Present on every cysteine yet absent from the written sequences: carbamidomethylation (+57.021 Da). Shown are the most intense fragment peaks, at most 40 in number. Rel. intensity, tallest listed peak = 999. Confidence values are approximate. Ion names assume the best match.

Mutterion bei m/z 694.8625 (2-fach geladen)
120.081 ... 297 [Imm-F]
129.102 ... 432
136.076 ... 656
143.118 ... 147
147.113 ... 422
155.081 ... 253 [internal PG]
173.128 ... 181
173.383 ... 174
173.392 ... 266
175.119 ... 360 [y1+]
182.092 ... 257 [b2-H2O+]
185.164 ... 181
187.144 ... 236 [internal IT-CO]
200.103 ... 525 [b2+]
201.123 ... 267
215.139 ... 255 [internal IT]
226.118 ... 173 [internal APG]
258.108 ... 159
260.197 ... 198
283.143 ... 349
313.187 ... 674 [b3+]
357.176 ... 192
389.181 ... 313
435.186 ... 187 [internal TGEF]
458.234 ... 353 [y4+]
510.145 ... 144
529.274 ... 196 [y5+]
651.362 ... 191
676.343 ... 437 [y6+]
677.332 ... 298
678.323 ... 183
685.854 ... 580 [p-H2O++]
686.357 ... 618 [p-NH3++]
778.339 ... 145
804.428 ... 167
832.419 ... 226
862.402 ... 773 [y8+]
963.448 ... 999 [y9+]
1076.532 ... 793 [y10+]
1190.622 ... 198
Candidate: QAIITGEFAPGER (99%)
Elemental formula: C61H97N17O20
Calculated monoisotopic mass: 1387.7096 Da
Error: +0.6 ppm
Share of listed intensity explained: 59%
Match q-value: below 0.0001
Precursor neutral mass: 1387.710 Da
Stretches of unproven order: Q1-A2, G6-E7, P10-E12

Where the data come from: Label-free metaproteomics of stool microbes from healthy volunteers and ulcerative colitis patients, run in parallel with 16S rRNA sequencing, to find proteins differing between the groups. A subset of samples was also enriched with a biotinylated fluorophosphonate probe to profile active serine hydrolases. The peptides result from digestion with trypsin. The mass spectrometer used was Orbitrap Fusion, with HCD as the fragmentation method.